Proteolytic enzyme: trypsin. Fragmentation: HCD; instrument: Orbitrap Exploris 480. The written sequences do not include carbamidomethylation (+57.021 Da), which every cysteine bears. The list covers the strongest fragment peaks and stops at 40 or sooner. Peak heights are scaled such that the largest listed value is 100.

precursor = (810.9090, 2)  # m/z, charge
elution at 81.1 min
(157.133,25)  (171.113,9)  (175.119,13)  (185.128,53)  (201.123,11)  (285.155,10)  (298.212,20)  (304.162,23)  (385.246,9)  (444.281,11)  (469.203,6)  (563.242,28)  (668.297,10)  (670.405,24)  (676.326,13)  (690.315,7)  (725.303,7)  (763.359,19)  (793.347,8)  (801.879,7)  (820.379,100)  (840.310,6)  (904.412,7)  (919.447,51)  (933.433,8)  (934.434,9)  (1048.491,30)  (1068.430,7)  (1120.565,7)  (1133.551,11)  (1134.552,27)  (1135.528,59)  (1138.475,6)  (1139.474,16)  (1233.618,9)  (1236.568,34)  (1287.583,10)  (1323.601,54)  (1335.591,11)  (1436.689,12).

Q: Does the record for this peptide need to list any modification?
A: None to report.

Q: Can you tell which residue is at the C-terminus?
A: The residue is arginine (R).

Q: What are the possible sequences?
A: ALLSTSEVGSLGSDER
Estimated confidence: 99%
Alternatives: n/a

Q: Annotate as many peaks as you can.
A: 820.38 is y8, 1135.53 is y11, 1323.60 is y13, 185.13 is b2, 919.45 is y9, 1236.57 is y12, 1048.49 is y10, 563.24 is y5, 157.13 is a2, 304.16 is y2, 298.21 is b3, 763.36 is y7, 676.33 is y6, 175.12 is y1, 1436.69 is y14, 201.12 is int LS, 385.25 is b4, 171.11 is int LG

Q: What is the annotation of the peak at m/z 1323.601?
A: At m/z 1323.601: y13, corresponding to the last 13 residues (STSEVGSLGSDER), charge 1+.

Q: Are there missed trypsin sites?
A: Zero.